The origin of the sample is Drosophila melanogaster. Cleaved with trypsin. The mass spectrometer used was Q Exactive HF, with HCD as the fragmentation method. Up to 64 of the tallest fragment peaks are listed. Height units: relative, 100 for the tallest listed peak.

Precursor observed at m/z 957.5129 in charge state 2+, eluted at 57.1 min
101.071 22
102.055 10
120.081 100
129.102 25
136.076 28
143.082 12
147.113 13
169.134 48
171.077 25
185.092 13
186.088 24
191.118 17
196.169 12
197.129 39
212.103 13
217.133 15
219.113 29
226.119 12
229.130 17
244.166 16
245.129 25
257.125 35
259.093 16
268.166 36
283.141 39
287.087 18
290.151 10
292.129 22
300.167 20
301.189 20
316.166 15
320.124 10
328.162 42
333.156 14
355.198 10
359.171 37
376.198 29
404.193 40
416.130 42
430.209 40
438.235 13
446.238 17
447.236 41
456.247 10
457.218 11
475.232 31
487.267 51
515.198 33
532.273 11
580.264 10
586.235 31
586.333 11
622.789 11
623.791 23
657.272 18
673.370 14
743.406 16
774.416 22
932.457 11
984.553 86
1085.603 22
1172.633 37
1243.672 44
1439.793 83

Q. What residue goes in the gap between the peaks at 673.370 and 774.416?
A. The residue matching the gap of 101.046 is threonine (T), residue mass 101.048.

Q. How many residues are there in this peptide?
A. Its length is 20 residues.

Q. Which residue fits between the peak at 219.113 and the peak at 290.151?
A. Gap 71.038: alanine (A), residue mass 71.037.

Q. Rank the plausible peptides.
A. FAAGGAPVASTPITSVWGPK, 99%

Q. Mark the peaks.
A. 120.081 = immonium F, 129.102 = y1-H2O, 147.113 = y1, 186.088 = internal AGG, 191.118 = a2, 219.113 = b2, 226.119 = internal GAP, 244.166 = y2, 257.125 = internal AAGG, 268.166 = internal APV, 283.141 = internal GGAP, 290.151 = b3, 301.189 = y3, 355.198 = internal PVAS, 376.198 = a5, 404.193 = b5, 430.209 = internal SVWG, 447.236 = a6, 456.247 = internal PVAST, 457.218 = b6-H2O, 475.232 = b6, 487.267 = y4, 586.333 = y5, 673.370 = y6, 774.416 = y7, 984.553 = y9, 1085.603 = y10, 1172.633 = y11, 1243.672 = y12, 1439.793 = y14

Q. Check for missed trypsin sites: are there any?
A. No missed cleavages.